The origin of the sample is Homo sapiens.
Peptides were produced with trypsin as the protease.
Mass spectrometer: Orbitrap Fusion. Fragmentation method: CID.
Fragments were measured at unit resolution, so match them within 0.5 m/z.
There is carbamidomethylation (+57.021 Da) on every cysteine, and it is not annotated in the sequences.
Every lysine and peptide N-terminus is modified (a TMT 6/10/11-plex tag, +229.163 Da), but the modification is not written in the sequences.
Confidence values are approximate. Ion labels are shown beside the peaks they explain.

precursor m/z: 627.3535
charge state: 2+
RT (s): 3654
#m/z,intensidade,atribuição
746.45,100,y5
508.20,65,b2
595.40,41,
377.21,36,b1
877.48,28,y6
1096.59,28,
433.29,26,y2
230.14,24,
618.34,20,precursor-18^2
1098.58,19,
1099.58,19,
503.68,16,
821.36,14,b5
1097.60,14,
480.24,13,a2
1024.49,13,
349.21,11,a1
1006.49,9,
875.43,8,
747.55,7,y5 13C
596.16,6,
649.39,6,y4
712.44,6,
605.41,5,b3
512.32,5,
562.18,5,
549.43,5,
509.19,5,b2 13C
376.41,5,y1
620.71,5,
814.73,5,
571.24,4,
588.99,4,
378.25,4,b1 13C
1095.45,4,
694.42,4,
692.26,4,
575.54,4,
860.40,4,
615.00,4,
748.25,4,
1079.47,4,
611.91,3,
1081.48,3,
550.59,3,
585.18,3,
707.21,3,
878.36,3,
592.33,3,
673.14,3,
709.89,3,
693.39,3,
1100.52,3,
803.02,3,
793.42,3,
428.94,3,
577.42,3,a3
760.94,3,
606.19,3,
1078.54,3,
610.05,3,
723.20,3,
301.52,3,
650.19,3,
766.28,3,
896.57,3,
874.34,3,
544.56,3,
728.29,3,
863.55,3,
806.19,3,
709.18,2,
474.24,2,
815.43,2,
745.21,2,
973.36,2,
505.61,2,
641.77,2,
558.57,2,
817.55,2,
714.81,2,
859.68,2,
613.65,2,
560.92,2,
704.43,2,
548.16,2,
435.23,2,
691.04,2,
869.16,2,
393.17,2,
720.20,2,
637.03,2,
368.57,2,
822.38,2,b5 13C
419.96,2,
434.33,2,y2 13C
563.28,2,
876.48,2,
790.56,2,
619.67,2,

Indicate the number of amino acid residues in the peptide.
A total of 7 residues.

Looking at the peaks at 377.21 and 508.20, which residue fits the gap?
Subtraction gives 130.99, which matches the residue mass of methionine (M) (131.04).

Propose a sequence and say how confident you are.
FMPSEGK (confidence 0.99)

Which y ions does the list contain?
y1, y2, y4, y5 and y6.